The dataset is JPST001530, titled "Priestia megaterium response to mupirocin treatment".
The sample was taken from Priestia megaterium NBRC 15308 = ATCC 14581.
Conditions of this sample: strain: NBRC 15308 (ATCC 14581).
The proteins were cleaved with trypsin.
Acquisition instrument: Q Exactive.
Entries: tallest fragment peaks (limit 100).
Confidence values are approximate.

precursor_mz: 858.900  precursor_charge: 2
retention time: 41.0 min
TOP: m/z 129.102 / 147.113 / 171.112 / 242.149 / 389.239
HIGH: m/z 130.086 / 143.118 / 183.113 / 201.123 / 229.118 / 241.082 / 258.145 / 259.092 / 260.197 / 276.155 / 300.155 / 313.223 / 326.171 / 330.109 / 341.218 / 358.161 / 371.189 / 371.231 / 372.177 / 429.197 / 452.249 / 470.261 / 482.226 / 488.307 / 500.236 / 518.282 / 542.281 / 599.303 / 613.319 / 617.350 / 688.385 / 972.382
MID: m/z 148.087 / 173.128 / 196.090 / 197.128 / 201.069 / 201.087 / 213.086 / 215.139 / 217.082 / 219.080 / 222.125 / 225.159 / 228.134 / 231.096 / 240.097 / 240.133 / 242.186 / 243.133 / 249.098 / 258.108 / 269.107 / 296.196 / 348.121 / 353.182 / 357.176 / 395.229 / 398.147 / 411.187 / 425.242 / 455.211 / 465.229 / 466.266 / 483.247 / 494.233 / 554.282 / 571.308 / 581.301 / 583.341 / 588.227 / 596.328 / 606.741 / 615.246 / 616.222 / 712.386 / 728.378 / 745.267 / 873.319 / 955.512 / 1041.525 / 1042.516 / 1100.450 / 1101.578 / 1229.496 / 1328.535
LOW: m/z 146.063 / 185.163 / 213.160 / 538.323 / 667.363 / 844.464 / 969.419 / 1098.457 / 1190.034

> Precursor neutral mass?
Evaluating 2 × (m/z − 1.00728) gives 1715.785 Da.

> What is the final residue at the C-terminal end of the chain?
K, lysine.

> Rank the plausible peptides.
MSEMHEQVQEVLEK, high

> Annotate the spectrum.
129.102: y1-H2O+, 130.086: y1-NH3+, 147.113: y1+, 201.069: b2-H2O+, 219.080: b2+, 258.145: y2-H2O+, 276.155: y2+, 330.109: b3-H2O+, 348.121: b3+, 357.176: internal-EQV, 371.231: y3-H2O+, 389.239: y3+, 398.147: internal-EMH, 470.261: internal-QEVL, 488.307: y4+, 494.233: internal-HEQV, 542.281: y9-H2O++, 588.227: a5+, 606.741: b10-NH3++, 615.246: b10++, 616.222: b5+, 617.350: y5+, 728.378: y6-NH3+, 745.267: b6+, 873.319: b7+, 955.512: y8-NH3+, 972.382: b8+, 1100.450: b9+, 1101.578: y9+, 1229.496: b10+

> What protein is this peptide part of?
NifU family protein (C3744_24310, A0A109GAB6), residues 1 to 14.